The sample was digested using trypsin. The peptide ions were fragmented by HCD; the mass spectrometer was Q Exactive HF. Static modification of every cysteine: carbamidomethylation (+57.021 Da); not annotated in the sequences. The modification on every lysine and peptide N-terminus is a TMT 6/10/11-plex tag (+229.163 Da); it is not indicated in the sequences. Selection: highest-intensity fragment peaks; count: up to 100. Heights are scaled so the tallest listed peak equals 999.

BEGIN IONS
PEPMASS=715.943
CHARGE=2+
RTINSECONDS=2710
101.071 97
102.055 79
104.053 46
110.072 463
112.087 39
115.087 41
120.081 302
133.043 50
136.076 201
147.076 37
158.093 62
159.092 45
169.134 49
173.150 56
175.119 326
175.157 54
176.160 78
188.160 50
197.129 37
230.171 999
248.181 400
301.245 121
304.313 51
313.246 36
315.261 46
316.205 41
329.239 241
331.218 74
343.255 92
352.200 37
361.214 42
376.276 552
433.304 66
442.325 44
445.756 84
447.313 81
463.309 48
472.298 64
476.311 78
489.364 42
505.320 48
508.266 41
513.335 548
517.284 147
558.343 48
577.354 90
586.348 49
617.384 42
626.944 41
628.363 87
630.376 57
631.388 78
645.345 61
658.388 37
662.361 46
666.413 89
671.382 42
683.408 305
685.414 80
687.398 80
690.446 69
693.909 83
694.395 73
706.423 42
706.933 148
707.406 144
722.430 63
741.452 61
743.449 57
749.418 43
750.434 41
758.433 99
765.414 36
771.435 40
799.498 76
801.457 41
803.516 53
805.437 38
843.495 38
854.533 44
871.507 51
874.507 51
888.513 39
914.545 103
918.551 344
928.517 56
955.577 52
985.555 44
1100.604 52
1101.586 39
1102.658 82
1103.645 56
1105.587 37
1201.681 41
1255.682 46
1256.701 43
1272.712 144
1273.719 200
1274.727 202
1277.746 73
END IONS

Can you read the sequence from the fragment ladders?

Converting the precursor at m/z 715.943 (2+) to neutral mass gives 1429.871 Da.

y ladder from the C-terminus, baseline water + proton = 19.018:
y1 376.276: +357.258 = K(+229.16)
y2 513.335: +137.059 = H
y3 628.363: +115.028 = D
y4 741.452: +113.089 = L/I
y5 854.533: +113.081 = L/I
y6 955.577: +101.044 = T
y7 1102.658: +147.081 = F
MH+ minus the last y ion: 328.22 = V with the terminal +229.16

b series from the N-terminal end, starting value H+ (1.007):
b1 329.239: +328.232 = V with the terminal +229.16
b2 476.311: +147.072 = F
b3 577.354: +101.043 = T
b4 690.446: +113.092 = L/I
b5 803.516: +113.070 = L/I
b6 918.551: +115.035 = D
End of the b ladder to MH+ - H2O: 494.32 = a gap, perhaps H + K(+229.16)

The sequence assigned to this spectrum is VFTLLDHK, and its computed mass is 1429.870 Da. The mass differences alone cannot distinguish L from I.

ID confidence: confident
Fragment ions: 110.072 [imm. H] | 120.081 [imm. F] | 230.171 [whole tag] | 301.245 [a1] | 329.239 [b1] | 376.276 [y1] | 476.311 [b2] | 513.335 [y2] | 577.354 [b3] | 628.363 [y3] | 690.446 [b4] | 706.933 [p-18^2+] | 741.452 [y4] | 803.516 [b5] | 854.533 [y5] | 918.551 [b6] | 955.577 [y6] | 1102.658 [y7]